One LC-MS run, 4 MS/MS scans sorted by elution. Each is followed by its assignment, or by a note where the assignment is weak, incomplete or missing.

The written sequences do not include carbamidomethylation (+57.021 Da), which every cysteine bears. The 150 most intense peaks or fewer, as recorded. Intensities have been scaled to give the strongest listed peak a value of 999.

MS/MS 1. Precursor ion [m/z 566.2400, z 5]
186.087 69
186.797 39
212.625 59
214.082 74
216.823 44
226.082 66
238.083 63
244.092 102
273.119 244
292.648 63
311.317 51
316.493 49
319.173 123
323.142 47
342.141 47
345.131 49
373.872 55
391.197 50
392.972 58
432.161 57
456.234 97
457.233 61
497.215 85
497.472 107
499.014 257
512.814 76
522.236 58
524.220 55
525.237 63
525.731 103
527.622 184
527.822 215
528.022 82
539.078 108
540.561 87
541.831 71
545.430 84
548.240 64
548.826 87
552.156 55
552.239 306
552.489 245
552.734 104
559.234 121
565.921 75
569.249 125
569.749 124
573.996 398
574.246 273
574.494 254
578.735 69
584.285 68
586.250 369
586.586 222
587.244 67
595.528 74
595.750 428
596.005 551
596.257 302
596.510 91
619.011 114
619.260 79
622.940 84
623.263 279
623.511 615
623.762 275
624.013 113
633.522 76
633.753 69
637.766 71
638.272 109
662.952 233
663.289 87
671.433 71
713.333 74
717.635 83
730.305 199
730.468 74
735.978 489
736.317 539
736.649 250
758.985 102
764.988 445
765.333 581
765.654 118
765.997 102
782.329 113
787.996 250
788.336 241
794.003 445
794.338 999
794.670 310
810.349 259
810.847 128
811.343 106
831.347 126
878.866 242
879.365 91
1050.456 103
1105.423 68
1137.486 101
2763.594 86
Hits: {"SSSGQSSGYTQHGSGSGHSSSYEQHGSR at M+1": "55%", "SSSGQ[+0.9840]SSGYTQHGSGSGHSSSYEQHGSR": "20%", "SSSGQSSGYTQ[+0.9840]HGSGSGHSSSYEQHGSR": "15%"}
Neutral mass: 2826.164 Da (M+1 peak)
Peaks accounted for, taking the likeliest candidate: y23^3 13C = 794.338, y21^3 13C = 736.317, y21^3 = 735.978, y22^3 = 764.988, y23^3 = 794.003, b12-NH3^2 = 595.750, y17^3 = 586.250, y23^3 13C2 = 794.670, b12-NH3^2 13C = 596.257, y16^2 = 810.349, y21^3 13C2 = 736.649, internal SGQ = 273.119, y17^2 = 878.866, y17^3 13C = 586.586, y16^2 13C = 810.847, y10^2 = 569.249, y10^2 13C = 569.749, y3 = 319.173, y11^2 13C = 638.272, y16^2 13C2 = 811.343, y9 = 1050.456, y9^2 = 525.731, b3-H2O = 244.092, y10 = 1137.486, y4 = 456.234, y17^2 13C = 879.365, y16^3 = 540.561, y6 = 713.333, y11^2 = 637.766, y5 = 584.285, y5^2 = 292.648

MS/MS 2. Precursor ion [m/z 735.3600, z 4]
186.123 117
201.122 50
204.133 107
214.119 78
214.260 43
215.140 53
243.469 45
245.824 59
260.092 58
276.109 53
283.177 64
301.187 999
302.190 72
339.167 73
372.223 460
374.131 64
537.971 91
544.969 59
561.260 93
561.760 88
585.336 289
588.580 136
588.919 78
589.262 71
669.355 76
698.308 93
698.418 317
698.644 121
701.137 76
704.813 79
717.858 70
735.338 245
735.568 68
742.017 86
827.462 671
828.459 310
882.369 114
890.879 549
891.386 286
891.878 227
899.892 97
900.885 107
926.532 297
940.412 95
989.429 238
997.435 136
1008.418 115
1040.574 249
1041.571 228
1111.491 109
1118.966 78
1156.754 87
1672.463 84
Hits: {"[+43.0058]-NHKEEMSQLTGQNSGDVNVEINVAPGK": "90%"}
Elemental formula: C120H196N38O46S; Neutral mass: 2937.411 Da
Peaks accounted for: y3 = 301.187, y8 = 827.462, y4 = 372.223, y7 = 698.418, y8 13C = 828.459, y9 = 926.532, y6 = 585.336, y10 = 1040.574, y10 13C = 1041.571, y2-H2O = 186.123, y2 = 204.133, b12-H2O^2 = 704.813, internal VN = 214.119, y3 13C = 302.190, internal NSGD = 374.131, y3-H2O = 283.177, internal LT = 215.140

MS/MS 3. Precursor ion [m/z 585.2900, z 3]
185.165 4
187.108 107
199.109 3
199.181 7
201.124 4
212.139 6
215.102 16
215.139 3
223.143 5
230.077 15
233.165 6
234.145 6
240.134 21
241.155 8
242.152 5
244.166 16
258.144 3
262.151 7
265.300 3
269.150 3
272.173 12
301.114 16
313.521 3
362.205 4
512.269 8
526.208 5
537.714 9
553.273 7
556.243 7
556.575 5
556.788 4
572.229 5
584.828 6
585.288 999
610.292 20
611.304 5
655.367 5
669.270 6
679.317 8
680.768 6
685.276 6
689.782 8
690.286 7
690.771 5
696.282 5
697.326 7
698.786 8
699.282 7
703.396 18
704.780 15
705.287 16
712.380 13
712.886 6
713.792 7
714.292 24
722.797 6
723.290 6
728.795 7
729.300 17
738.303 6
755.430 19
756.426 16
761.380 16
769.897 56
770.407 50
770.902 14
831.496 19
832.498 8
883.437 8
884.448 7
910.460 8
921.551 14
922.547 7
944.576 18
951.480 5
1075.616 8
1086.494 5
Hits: {"DVDNAYMIKVELQSK at M+1": "90%"}
Elemental formula: C76H125N19O26S; Neutral mass: 1752.848 Da (M+1 peak)
Peaks accounted for: a2 = 187.108, y13^2 = 769.897, y7 = 831.496, y6 = 703.396, y8 = 944.576, b2 = 215.102, y13-NH3^2 = 761.380, internal DNA = 301.114, y12^2 = 712.380, y7 13C = 832.498, y9 = 1075.616, y12^2 13C = 712.886, y2 = 234.145, y11^2 = 655.367, y3 = 362.205

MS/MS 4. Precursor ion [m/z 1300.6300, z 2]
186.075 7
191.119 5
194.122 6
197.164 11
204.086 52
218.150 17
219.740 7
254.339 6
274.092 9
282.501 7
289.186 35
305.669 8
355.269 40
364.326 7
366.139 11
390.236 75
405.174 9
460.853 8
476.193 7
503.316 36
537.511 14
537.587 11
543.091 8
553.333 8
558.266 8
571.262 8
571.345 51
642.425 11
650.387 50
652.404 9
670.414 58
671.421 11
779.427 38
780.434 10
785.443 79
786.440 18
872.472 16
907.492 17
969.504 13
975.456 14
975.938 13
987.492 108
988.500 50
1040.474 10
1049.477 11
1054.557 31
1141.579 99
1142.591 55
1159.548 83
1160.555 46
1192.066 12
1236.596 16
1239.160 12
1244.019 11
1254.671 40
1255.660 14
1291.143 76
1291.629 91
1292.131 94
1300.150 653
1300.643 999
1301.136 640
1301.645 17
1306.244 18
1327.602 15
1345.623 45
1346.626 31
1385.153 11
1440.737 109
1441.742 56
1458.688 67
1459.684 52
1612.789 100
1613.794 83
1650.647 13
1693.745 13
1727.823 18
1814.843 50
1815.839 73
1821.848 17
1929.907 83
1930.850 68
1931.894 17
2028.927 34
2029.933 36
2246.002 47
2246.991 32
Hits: {"KLISEVDSDGDGEISFQEFLTAAK at M+1": "90%"}
Elemental formula: C114H179N27O42; Neutral mass: 2599.245 Da (M+1 peak)
Peaks accounted for: precursor^2 13C = 1300.643, precursor^2 = 1300.150, precursor^2 13C2 = 1301.136, y13 = 1440.737, b9 = 987.492, y15 = 1612.789, y10 = 1141.579, precursor-NH3^2 13C = 1292.131, precursor-NH3^2 = 1291.629, y15 13C = 1613.794, b11 = 1159.548, b7 = 785.443, precursor-H2O^2 = 1291.143, y4 = 390.236, y17 13C = 1815.839, b14 = 1458.688, b6 = 670.414, y13 13C = 1441.742, y10 13C = 1142.591, b14 13C = 1459.684, b5 = 571.345, y6 = 650.387, y17 = 1814.843, b9 13C = 988.500, b11 13C = 1160.555, b13 = 1345.623, y11 = 1254.671, b3 = 355.269, y7 = 779.427, y19 13C = 2029.933, y5 = 503.316, y3 = 289.186, y19 = 2028.927, y9 = 1054.557, b13 13C = 1346.626, y16 = 1727.823, b7 13C = 786.440, b18-H2O = 1931.894, precursor^2 13C3 = 1301.645, y8 = 907.492, y2 = 218.150, b8 = 872.472, b13-H2O = 1327.602, b18^2 = 975.456, b9-H2O = 969.504, b6 13C = 671.421, y7 13C = 780.434, b19-NH3^2 = 1040.474, b6-H2O = 652.404, internal FQE = 405.174, b5-H2O = 553.333

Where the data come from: This one is from Homo sapiens. The sample: material: exosomes (extracellular vesicles) from AML blasts; clinical group: acute myeloid leukemia; method: LC-MS/MS, Q Exactive. Cleaved with trypsin. The data were collected using HCD fragmentation.